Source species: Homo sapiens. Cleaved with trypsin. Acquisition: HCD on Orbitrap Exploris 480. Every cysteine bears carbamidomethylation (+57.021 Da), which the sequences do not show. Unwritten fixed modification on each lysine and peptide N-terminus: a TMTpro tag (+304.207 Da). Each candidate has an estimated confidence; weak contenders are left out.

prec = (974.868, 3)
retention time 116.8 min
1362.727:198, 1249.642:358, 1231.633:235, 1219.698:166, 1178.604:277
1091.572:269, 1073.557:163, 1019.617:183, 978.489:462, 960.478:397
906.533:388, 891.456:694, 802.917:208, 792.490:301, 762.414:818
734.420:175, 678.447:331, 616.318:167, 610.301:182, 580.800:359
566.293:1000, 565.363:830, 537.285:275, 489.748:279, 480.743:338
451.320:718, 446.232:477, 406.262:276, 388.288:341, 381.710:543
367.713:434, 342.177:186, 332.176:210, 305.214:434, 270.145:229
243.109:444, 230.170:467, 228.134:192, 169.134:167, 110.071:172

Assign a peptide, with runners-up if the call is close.
* TCPVESLSAINQVEALNNLNK, 99%

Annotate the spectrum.
566.293 b_2, 565.363 y_2, 762.414 b_4, 451.320 y_1, 891.456 b_5, 978.489 b_6, 243.109 int(NQ), 305.214 intact tag, 960.478 b_6-H2O, 906.533 y_5, 1249.642 b_9, 678.447 y_3, 792.490 y_4, 1178.604 b_8, 406.262 b_1, 1091.572 b_7, 1231.633 b_9-H2O, 1362.727 b_10, 228.134 int(IN), 342.177 int(NQV), 1019.617 y_6, 734.420 a_4, 1219.698 y_8, 1073.557 b_7-H2O

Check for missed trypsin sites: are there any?
Missed sites: 0.

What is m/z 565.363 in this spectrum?
What appears at m/z 565.363 is y_2, namely the last 2 residues (NK), charge 1+.